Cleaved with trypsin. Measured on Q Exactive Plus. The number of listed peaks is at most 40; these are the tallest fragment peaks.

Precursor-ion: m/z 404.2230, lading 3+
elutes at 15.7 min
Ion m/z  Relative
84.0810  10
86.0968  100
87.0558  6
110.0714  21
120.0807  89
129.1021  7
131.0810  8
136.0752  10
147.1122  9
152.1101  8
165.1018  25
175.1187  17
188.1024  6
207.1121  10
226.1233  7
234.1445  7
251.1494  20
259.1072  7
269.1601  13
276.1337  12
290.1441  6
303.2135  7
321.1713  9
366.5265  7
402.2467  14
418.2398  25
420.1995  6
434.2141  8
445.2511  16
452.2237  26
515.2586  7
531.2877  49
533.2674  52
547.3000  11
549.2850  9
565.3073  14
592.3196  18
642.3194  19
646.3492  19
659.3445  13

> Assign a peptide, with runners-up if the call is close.
1) LHNSLLN(+0.98)DRK: 99%

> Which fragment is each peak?
immonium K-NH3 = 84.08; immonium L/I = 86.10; immonium N = 87.06; immonium H = 110.07; y1-H2O = 129.10; y1 = 147.11; y2²⁺ = 152.11; b2 = 251.15; y2 = 303.21; y9³⁺ = 366.53; y3 = 418.24; b4-H2O = 434.21; b4 = 452.22; y4-H2O = 515.26; y4 = 533.27; b5-H2O = 547.30; y9²⁺ = 549.29; b5 = 565.31; y5 = 646.35